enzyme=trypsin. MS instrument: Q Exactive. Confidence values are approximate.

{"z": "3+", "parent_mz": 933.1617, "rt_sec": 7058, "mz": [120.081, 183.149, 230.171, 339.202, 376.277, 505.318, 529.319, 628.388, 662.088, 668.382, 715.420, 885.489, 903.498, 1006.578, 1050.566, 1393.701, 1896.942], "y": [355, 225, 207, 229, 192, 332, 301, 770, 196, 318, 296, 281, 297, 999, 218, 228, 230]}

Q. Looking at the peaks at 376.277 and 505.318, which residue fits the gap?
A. A residue mass of 129.043, that of glutamate (E), matches the observed gap of 129.041.

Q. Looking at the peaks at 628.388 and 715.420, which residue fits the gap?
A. Observed difference: 87.032. Matching residue: serine (S). Residue mass: 87.032.

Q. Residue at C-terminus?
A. Lysine, i.e. K.

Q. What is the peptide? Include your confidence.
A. (+229.16)-GLEVSSTFLDDVDALPLQYEK(+229.16) (prob. 0.99)

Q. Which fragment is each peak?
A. immonium F at 120.08 | cleaved tag at 230.17 | int PLQ at 339.20 | y1 at 376.28 | y2 at 505.32 | b3 at 529.32 | b4 at 628.39 | y3 at 668.38 | b5 at 715.42 | b7-H2O at 885.49 | b7 at 903.50 | y6 at 1006.58 | b8 at 1050.57 | b11 at 1393.70

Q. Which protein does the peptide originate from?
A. Complement component C9 (c9, B8A565), residues 385 to 405.

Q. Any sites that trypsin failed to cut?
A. It has none.

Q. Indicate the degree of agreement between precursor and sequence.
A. Taking 933.1686 as the calculated m/z, the error equals -7.4 ppm.